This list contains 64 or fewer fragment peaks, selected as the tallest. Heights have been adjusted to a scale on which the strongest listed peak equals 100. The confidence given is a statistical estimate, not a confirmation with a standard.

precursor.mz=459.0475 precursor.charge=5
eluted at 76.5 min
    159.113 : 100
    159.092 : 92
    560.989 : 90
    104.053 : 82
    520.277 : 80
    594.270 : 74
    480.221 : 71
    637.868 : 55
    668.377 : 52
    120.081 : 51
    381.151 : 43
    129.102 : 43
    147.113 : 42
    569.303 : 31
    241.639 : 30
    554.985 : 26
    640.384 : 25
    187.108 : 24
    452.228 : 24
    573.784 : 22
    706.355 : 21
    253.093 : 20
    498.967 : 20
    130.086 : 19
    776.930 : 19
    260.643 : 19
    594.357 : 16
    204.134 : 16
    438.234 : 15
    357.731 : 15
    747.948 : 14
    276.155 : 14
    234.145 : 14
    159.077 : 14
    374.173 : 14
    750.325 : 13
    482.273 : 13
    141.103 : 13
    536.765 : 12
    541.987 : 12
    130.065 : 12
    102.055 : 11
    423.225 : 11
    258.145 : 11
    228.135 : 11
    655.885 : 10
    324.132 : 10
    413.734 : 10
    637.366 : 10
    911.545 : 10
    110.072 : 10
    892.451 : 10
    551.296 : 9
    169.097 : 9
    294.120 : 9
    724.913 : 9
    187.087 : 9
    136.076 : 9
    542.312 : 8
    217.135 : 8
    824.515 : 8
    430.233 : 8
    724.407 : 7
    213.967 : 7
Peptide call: DHAGVMGESNRLLSALIRHSK
Certainty: 99%
Elemental formula: C96H163N33O30S | Monoisotopic mass: 2290.1964 Da | Error: +2.0 ppm | Explained intensity: 36% | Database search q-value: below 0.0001 | Observed mass: 2290.201 Da
Matched peaks:
E immonium 102.06
M immonium 104.05
H immonium 110.07
y1-H2O 129.10
y1-NH3 130.09
y1 147.11
int. AGV 228.14
y2 234.15
b2 253.09
b3 324.13
b4 381.15
a5 452.23
b5 480.22
y13^3 498.97
y14^3 541.99
y15^3 560.99
y5 640.38
y13^2 747.95
y7 824.52
y8 911.55

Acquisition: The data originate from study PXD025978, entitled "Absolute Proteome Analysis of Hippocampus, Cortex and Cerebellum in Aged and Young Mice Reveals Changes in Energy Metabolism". Sample: Mus musculus. Sample details: strain: C57BL/10J; extract: SDS lysate, MED FASP LysC and trypsin digest. Proteolysis: trypsin. Setup: Q Exactive HF, HCD.